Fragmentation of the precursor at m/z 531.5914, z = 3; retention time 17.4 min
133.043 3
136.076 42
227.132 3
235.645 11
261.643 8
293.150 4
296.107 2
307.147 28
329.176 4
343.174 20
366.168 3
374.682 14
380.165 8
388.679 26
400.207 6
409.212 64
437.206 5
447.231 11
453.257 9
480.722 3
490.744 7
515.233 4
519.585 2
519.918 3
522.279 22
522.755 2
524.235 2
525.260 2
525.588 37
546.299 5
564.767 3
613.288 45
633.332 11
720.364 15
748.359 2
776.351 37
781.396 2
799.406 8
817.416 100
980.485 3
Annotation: 447.231 (y4+), 546.299 (y5+ +V), 633.332 (y6+ +S), 720.364 (y7+ +S), 817.416 (y8+ +P), 409.212 (y8++), 980.485 (y9+ +Y), 490.744 (y9++), 453.257 (b4+), 227.132 (b4++), 613.288 (b5+ +C(cam)), 307.147 (b5++), 776.351 (b6+ +Y), 388.679 (b6++), 437.206 (b7++ +P), 480.722 (b8++ +S), 524.235 (b9++ +S), 799.406 (y8-H2O+), 400.207 (y8-H2O++), 380.165 (b6-NH3++), 515.233 (b9-H2O++), 564.767 (b10-H2O++), 748.359 (a6+), 525.588 (precursor-H2O+++), 133.043 (C(cam) immonium), 136.076 (Y immonium)
Peptide candidates: {"RAPQC(cam)YPSSVNSAR": "very strong, 99%"}
Formula: C65H105N23O22S; Calculated mass: 1591.7525 Da; Share of listed intensity explained: 83%

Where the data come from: Sample details: run type: standard. The method of fragmentation was HCD. Origin: chemical peptide synthesis.